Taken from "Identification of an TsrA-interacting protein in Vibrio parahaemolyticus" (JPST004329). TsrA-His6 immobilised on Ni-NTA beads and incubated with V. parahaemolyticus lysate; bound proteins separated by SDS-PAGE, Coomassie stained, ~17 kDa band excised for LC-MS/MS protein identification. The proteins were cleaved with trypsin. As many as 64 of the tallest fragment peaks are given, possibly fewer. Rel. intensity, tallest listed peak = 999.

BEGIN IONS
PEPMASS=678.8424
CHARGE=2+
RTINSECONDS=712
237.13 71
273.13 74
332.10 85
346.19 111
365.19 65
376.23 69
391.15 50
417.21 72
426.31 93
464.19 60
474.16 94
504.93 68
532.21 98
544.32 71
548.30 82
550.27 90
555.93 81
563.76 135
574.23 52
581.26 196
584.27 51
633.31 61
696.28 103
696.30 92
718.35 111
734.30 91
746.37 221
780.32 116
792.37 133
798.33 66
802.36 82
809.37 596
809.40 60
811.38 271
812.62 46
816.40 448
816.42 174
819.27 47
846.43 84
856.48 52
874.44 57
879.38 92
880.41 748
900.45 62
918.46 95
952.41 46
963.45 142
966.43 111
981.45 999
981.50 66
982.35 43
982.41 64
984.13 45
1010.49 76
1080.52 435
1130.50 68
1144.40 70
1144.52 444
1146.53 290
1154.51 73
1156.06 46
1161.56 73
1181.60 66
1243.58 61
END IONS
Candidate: IVYTALDSM[Oxidation]AEK, probability 99%
Modifications: oxidation on M9 | Calculated monoisotopic mass: 1355.6643 Da | Explained intensity: 51% | Cleavages seen: 8 of 11 | Order not fixed by the main ion series: S8-M9, A10-K12
Ions assigned:
y9 981.45
y8 880.41
y7 809.37
y8-CH4SO 816.40
y10 1144.52
y10-CH4SO 1080.52
y5 581.26
y9-H2O 963.45
y10-H2O++ 563.76
y6 696.28
b5 548.30
b9 1010.49
b3 376.23
y11 1243.58